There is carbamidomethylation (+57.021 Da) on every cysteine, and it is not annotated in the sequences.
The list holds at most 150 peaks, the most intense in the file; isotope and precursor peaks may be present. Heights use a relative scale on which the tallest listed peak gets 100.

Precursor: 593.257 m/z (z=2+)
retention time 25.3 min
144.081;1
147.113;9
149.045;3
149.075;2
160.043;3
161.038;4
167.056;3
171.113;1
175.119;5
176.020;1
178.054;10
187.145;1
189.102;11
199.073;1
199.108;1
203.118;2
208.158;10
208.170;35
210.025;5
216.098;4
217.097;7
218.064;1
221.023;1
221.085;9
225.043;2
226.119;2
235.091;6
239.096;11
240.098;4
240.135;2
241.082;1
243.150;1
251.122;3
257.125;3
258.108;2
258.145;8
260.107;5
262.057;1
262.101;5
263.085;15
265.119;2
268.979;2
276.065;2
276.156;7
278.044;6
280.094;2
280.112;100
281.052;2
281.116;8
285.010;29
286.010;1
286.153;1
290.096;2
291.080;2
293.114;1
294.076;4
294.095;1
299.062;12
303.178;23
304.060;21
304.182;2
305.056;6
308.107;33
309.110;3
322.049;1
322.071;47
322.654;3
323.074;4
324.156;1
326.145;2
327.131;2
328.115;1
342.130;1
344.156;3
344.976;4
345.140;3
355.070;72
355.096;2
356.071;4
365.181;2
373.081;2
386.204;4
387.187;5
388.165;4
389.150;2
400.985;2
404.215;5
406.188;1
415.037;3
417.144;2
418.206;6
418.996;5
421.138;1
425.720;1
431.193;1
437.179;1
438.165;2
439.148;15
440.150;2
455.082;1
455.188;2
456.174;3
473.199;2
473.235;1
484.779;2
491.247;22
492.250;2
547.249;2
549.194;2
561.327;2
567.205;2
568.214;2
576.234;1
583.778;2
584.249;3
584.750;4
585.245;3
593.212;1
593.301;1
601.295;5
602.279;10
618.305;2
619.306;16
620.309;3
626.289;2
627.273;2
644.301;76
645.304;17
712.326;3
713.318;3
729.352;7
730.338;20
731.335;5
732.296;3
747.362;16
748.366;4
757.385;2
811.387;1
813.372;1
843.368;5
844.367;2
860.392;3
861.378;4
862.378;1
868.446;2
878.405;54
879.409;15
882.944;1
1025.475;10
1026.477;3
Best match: CFMQQSQEK (prob. 99%)
Modified residues: only the fixed ones; Formula: C48H76N14O17S2; Monoisotopic mass: 1184.4954 Da; Share of listed intensity explained: 41%; Bonds covered: 8 of 8; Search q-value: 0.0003; From protein: Complement C3 (C3, P01027); Position in protein: 1518-1526; Protein's organism: Mus musculus; Residues the ladder does not order: none
Assignments: y1 at 147.113, y2 at 276.156, y3 at 404.215, y4 at 491.247, y5 at 619.306, y6 at 747.362, y7 at 878.405, y8 at 1025.475, b2 at 308.107, b3 at 439.148, b4 at 567.205, y2-H2O at 258.145, y3-H2O at 386.204, y3-NH3 at 387.187, y4-H2O at 473.235, y5-H2O at 601.295, y5-NH3 at 602.279, y6-H2O at 729.352, y6-NH3 at 730.338, y6-H2O²⁺ at 365.181, y7-H2O at 860.392, y7-NH3 at 861.378, y7-NH3²⁺ at 431.193, b2-H2O at 290.096, b3-H2O at 421.138, b4-H2O at 549.194, a2 at 280.112, parent-H2O²⁺ at 584.249, int(QQS-H2O) at 326.145, int(SQE-H2O) at 327.131, int(QQS) at 344.156, int(SQE) at 345.140, int(MQQ) at 388.165, int(QSQE) at 473.199, a2+i at 281.116, b2+i at 309.110, b3+i at 440.150, y4+i at 492.250, parent-H2O²⁺+i at 584.750, y5+i at 620.309, y6+i at 748.366, y7-NH3+i at 862.378, y7+i at 879.409, y8+i at 1026.477

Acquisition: Taxonomy: Mus musculus. Sample details: material: cerebrospinal fluid. enzyme=trypsin. Acquired on Q Exactive HF with HCD.